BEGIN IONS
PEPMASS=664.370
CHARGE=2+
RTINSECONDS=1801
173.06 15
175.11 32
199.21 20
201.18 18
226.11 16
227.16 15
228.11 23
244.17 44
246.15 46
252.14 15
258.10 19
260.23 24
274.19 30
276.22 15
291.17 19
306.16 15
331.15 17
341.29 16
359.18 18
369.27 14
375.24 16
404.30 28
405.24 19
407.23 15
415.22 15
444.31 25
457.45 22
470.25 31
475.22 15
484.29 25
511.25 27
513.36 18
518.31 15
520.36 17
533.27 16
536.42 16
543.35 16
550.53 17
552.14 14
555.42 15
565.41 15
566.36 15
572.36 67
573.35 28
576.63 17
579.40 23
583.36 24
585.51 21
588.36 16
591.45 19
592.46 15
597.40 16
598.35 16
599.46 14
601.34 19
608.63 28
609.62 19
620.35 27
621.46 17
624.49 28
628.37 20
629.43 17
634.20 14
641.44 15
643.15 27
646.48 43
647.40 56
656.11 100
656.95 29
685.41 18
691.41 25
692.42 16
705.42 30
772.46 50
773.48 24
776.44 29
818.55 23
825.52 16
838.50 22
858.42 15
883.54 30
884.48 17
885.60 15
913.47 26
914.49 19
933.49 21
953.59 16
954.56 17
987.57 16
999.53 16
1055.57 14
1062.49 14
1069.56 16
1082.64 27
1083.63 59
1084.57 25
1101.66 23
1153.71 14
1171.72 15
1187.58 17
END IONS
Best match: RALELQIEEAR
Certainty: 0.99
Mods: none
Bond coverage: 8 of 10
Measured neutral mass: 1326.725 Da
Residues whose order the peaks leave open: Q6-E8
Matched peaks:
mz,ion
175.11,y1
228.11,b2
246.15,y2
341.29,b3
375.24,y3
470.25,b4
565.41,b5-H2O
583.36,b5
858.42,y7
953.59,b8
987.57,y8
1082.64,b9
1153.71,b10
1171.72,y10

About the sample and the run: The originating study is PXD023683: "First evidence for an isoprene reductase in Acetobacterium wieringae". Conditions of this sample: organism: enrichment culture (Acetobacterium wieringae and Comamonas sp.); material: cells; medium: H2/bicarbonate minimal medium; treatment: no isoprene; time: 10 days. Enzyme: trypsin. Spectra were recorded on Orbitrap Fusion Lumos using HCD fragmentation. Fragment tolerance: 0.5 m/z.